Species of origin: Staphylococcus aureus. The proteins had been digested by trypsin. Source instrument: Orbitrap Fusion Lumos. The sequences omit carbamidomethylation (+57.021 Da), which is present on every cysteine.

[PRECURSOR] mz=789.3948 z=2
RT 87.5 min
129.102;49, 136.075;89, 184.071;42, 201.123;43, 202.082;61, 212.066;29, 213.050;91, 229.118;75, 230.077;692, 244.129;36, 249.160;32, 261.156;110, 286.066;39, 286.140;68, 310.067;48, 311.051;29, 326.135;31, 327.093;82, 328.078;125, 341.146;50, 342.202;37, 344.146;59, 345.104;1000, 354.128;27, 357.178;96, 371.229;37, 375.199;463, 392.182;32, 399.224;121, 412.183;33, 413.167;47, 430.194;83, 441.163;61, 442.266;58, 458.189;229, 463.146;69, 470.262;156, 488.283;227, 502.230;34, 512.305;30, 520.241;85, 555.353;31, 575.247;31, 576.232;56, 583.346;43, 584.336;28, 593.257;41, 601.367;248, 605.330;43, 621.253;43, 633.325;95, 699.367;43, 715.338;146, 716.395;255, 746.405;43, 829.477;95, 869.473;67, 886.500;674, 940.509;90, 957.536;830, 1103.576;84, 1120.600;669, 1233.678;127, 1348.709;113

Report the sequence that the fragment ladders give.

Charge 2+ and m/z 789.3948 put the neutral mass of the precursor at 1576.775 Da.

The y-ion series, read from the C-terminus, with a start of 19.018 (water plus a proton):
y2 261.156: +242.138 = possibly E + L/I, or K + N
y3 375.199: +114.043 = N
y4 488.283: +113.084 = L/I
y5 601.367: +113.084 = L/I
y6 716.395: +115.028 = D
y7 829.477: +113.082 = L/I
y8 886.500: +57.023 = G
y9 957.536: +71.036 = A
y10 1120.600: +163.064 = Y
y11 1233.678: +113.078 = L/I
y12 1348.709: +115.031 = D
Interval from the last y ion to the full peptide (MH+): 229.07 = possibly D + N

Beginning at a proton (1.007), read the b ions from the N-terminus:
b2 230.077: +229.070 = possibly D + N
b3 345.104: +115.027 = D
b4 458.189: +113.085 = L/I
b5 621.253: +163.064 = Y

Putting the steps together: (229.070 Da)DLYAGLDLLN(242.138 Da). This is not a full sequence. L stands for leucine or isoleucine, which have the same mass.

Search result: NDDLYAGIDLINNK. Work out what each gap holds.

229.070: ND, 229.070 by calculation
242.138: NK, 242.138 by calculation
Total: 1576.773 Da calculated, 1576.775 Da from the precursor.

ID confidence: 99%
Ion assignments: 129.102 is y1-H2O, 136.075 is Y immonium, 201.123 is DL-CO internal, 202.082 is a2, 212.066 is b2-H2O, 213.050 is b2-NH3, 229.118 is DL internal, 230.077 is b2, 244.129 is y2-NH3, 261.156 is y2, 286.140 is GID internal, 327.093 is b3-H2O, 328.078 is b3-NH3, 342.202 is IDL internal, 344.146 is DDL internal, 345.104 is b3, 357.178 is AGID internal, 375.199 is y3, 392.182 is DLY internal, 399.224 is GIDL internal, 430.194 is a4, 441.163 is b4-NH3, 458.189 is b4, 470.262 is y9-H2O 2+, 488.283 is y4, 584.336 is y5-NH3, 593.257 is a5, 601.367 is y5, 621.253 is b5, 699.367 is y6-NH3, 716.395 is y6, 829.477 is y7, 869.473 is y8-NH3, 886.500 is y8, 940.509 is y9-NH3, 957.536 is y9, 1103.576 is y10-NH3, 1120.600 is y10, 1233.678 is y11, 1348.709 is y12